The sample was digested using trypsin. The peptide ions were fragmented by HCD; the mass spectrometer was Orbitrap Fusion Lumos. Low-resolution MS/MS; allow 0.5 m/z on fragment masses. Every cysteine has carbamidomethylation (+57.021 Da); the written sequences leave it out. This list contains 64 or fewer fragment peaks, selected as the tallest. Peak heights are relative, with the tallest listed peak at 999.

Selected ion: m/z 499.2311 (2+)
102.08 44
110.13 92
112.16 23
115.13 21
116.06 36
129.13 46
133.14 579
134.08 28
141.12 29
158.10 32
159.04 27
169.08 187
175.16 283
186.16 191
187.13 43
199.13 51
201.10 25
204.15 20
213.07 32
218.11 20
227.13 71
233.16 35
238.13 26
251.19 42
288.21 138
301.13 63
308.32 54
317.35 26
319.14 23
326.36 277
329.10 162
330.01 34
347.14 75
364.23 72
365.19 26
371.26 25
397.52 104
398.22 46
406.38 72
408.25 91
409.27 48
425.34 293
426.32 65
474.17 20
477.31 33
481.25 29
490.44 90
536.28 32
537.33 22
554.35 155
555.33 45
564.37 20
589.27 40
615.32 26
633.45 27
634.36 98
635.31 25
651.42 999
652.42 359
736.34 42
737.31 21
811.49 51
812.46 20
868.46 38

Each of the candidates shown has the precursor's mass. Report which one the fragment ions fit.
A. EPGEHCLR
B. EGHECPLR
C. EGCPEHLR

C, namely EGCPEHLR. Matched b and y ions by option: 4 for A, 7 for B and 11 for C.

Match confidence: 99%
Marked peaks: 102.08 (a_1+); 110.13 (H immonium); 158.10 (y_1-NH3+); 169.08 (b_2-H2O+); 175.16 (y_1+); 187.13 (b_2+); 288.21 (y_2+); 319.14 (a_3+); 326.36 (y_5++); 329.10 (b_3-H2O+); 347.14 (b_3+); 408.25 (y_3-NH3+); 425.34 (y_3+); 426.32 (y_3+ isotope); 490.44 (precursor-H2O++); 536.28 (y_4-H2O+); 554.35 (y_4+); 633.45 (y_5-H2O+); 634.36 (y_5-NH3+); 635.31 (y_5-NH3+ isotope); 651.42 (y_5+); 652.42 (y_5+ isotope); 811.49 (y_6+); 812.46 (y_6+ isotope); 868.46 (y_7+)